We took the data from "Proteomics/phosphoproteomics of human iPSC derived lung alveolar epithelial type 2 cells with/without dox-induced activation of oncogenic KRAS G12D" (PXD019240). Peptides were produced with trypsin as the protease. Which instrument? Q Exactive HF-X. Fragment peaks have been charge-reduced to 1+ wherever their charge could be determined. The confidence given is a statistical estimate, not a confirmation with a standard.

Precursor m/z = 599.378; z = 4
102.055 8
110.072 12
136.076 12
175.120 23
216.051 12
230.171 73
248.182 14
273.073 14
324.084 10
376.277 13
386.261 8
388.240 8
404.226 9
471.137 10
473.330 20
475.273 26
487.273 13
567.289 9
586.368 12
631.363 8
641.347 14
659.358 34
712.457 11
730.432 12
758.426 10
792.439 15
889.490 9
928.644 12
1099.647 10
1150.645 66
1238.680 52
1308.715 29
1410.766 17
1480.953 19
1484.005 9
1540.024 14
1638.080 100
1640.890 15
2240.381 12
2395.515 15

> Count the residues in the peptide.
Number of residues: 15.

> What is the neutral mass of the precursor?
2393.483 Da; that is (m/z − 1.00728) times 4.

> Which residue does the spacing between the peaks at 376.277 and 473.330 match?
A difference of 97.053 is observed; it matches proline (P), residue mass 97.053.

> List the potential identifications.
{"[TMT6plex]-SASPSVPGPTK[TMT6plex]PK[TMT6plex]PK[TMT6plex]": 0.99}

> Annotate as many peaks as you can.
y_1	376.277
y_2	473.330
y_8	1540.024
b_2	388.240
b_3	475.273
b_5	659.358
b_6	758.426
b_5-H2O	641.347
a_5	631.363
a_6	730.432
tag ion	230.171